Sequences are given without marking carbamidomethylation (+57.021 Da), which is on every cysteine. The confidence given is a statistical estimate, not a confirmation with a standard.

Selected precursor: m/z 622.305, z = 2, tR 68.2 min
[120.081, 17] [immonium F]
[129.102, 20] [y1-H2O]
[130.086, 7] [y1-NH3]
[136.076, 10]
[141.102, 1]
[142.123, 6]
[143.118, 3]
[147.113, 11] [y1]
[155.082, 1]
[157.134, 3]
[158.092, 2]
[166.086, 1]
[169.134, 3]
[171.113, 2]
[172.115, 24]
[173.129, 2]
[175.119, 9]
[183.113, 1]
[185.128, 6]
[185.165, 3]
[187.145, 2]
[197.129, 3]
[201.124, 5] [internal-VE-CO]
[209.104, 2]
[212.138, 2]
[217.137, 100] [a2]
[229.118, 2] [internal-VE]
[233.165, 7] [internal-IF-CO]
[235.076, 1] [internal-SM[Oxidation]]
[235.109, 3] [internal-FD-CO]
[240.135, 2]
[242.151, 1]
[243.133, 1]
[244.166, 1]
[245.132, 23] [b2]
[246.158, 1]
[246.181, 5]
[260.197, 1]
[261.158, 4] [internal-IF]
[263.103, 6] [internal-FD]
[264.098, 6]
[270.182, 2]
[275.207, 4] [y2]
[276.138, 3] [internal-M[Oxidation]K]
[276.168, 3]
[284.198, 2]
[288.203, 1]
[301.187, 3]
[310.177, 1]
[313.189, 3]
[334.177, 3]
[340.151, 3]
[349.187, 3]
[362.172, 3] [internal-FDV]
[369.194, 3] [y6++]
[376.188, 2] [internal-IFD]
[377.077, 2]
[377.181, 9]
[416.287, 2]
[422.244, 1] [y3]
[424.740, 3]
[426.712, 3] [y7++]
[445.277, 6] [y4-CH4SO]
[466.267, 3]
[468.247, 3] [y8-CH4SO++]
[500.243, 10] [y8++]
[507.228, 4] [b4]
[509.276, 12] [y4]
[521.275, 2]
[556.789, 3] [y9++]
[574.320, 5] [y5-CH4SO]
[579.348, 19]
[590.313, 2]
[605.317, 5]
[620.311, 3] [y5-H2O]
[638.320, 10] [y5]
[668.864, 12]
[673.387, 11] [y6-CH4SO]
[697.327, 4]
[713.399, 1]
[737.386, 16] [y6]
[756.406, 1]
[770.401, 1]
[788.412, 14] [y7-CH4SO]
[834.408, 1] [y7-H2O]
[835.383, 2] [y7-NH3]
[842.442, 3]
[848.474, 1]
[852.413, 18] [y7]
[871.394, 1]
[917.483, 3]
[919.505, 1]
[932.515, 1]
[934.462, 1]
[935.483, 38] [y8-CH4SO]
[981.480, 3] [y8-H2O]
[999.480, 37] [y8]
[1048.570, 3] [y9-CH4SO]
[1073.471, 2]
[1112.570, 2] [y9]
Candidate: MIFDVESM[Oxidation]KK [very high]
Molecular formula: C54H90N12O17S2
Share of listed intensity explained: 67%
Backbone bonds with an ion: 9 of 9
Source protein: Poly [ADP-ribose] polymerase 1 (PARP1, P09874)
Protein positions: 675-684
Organism: Homo sapiens
Neutral mass: 1242.595 Da

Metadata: The origin of the sample is Homo sapiens. The sample: run type: fraction series; strain: HEK293; material: cells; dose: 250 µg peptide; fraction: 05. Proteolysis: trypsin. Peptide fragmentation: HCD.